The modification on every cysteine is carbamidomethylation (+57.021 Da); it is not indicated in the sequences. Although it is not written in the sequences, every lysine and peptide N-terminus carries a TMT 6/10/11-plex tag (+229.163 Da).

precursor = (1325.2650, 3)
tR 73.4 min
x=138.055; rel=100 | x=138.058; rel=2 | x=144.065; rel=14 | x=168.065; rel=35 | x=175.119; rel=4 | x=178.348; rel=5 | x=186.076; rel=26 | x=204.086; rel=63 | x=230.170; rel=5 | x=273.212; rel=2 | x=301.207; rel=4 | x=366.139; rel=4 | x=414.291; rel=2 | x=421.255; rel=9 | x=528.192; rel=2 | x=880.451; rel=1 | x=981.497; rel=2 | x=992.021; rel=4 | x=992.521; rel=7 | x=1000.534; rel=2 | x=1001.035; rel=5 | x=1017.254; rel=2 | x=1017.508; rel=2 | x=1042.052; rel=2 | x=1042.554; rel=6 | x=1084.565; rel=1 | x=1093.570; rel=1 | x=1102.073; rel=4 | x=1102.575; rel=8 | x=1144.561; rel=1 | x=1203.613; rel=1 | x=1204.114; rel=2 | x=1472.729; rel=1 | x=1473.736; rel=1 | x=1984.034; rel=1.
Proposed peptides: {"ALNGSALYTGSSLDFVR, glycosylated (about 1972 Da of glycan, composition uncertain), taking the precursor as the M+2 isotope peak": "90%"}
Precursor neutral mass: 3972.773 Da
Fragment ions:
| m/z | ion |
|---|---|
| 138.055 | HexNAc fragment oxonium |
| 144.065 | HexNAc fragment oxonium |
| 168.065 | HexNAc-2H2O oxonium |
| 175.119 | y_1 |
| 186.076 | HexNAc-H2O oxonium |
| 204.086 | HexNAc oxonium |
| 230.170 | cleaved tag |
| 273.212 | a_1 |
| 301.207 | b_1 |
| 366.139 | HexHexNAc oxonium |
| 414.291 | b_2 |
| 421.255 | y_3 |
| 528.192 | Hex2HexNAc oxonium |
| 880.451 | y_8 |
| 981.497 | y_9 |
| 1000.534 | Y0^2 |
| 1001.035 | Y0^2 isotope |
| 1102.073 | Y1^2 |
| 1102.575 | Y1^2 isotope |
| 1144.561 | y_10 |
| 1203.613 | Y2^2 |
| 1204.114 | Y2^2 isotope |
| 1472.729 | y_14 |
| 1473.736 | y_14 isotope |

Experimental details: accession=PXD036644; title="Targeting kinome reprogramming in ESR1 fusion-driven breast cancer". The study covers Homo sapiens and Mus musculus. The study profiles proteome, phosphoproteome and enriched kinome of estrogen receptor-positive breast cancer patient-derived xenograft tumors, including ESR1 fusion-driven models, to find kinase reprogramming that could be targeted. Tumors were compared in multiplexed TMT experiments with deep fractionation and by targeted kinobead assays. Experimental condition: material: patient-derived xenograft tumor; clinical group: ER-positive breast cancer; fraction: 05. The sample was digested using trypsin. Peptides were fragmented with HCD and the spectra were recorded on LTQ Orbitrap.